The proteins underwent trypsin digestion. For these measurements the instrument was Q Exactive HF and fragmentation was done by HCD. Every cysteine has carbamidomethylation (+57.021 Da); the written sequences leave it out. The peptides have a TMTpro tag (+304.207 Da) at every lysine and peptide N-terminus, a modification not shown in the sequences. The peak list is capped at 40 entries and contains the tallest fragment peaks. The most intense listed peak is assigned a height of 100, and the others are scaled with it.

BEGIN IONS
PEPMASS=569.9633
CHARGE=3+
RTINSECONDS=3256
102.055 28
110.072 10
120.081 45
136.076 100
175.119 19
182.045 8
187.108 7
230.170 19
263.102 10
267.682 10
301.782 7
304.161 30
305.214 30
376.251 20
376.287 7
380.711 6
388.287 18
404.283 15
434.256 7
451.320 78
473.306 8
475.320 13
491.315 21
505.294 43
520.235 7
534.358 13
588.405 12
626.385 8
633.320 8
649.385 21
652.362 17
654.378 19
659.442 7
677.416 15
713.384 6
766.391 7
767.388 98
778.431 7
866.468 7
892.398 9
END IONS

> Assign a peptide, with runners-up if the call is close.
#1 AEFDVEDM[Oxidation]K - 0.99

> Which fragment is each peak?
b(4) at 767.388; y(1) at 451.320; F immonium at 120.081; b(2) at 505.294; cleaved tag at 305.214; E immonium at 102.055; y(3)-CH4SO at 649.385; b(1) at 376.251; b(3) at 652.362; y(2)-CH4SO at 534.358; y(4)-CH4SO at 778.431; y(3) at 713.384
Likely also present: VSYYGSDLTDER [z=3] - y(1) at 175.119; y(2) at 304.161; b(2) at 491.315; y(4) at 520.235; y(5) at 633.320; b(3) at 654.378; y(8) at 892.398